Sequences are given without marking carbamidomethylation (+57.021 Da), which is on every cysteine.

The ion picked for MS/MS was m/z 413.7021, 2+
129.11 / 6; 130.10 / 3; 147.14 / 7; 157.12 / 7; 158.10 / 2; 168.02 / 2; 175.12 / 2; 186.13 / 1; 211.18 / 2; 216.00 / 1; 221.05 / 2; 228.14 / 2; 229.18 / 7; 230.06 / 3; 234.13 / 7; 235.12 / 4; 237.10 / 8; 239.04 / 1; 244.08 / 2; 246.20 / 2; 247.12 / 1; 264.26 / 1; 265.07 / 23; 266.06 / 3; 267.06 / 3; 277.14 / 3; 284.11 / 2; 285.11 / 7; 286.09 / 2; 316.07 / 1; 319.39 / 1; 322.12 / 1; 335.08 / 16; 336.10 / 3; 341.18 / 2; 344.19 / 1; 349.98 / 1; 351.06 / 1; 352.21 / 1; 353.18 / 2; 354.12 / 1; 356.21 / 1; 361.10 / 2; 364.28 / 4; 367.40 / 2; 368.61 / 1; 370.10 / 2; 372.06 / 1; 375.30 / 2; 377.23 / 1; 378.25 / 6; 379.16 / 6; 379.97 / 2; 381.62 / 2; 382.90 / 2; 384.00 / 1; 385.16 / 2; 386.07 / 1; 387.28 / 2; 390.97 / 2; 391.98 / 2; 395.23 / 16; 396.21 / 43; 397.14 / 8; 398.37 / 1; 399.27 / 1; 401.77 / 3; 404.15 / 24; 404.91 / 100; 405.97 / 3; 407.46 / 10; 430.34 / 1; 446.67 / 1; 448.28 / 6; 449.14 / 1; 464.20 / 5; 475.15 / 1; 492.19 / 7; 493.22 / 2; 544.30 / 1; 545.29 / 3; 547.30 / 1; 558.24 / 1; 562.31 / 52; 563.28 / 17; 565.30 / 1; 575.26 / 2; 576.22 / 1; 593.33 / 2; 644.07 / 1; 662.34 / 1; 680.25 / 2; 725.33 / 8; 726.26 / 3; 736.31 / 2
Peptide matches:
1. TM[Dioxidation]NITSK	probable
Molecular formula: C32H59N9O14S
Monoisotopic mass: 825.3902 Da
Precursor mass error: -0.7 ppm
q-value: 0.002
Protein: Ribosome-associated factor Y (yfiA, P0AD51)
Species: Escherichia coli
Measured neutral mass: 825.390 Da
Residues whose order the peaks leave open: none
Annotation:
147.14,y1 +K
234.13,y2 +S
335.08,y3 +T
448.28,y4 +I
562.31,y5 +N
725.33,y6 +M[Dioxidation]
265.07,b2 +TM[Dioxidation]
379.16,b3 +N
492.19,b4 +I
129.11,y1-H2O
545.29,y5-NH3
575.26,b5-H2O
237.10,a2
464.20,a4
404.91,precursor-H2O 2+
379.97,b3 M+1
449.14,y4 M+1
493.22,b4 M+1
563.28,y5 M+1
726.26,y6 M+1

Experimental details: Sample source (organism): Escherichia coli. The sample: method: C18 nanoLC, Orbitrap Fusion Lumos, positive mode, DDA CID. For digestion, trypsin was used. Fragmentation used: CID. Expect fragment mass errors of up to 0.5 m/z.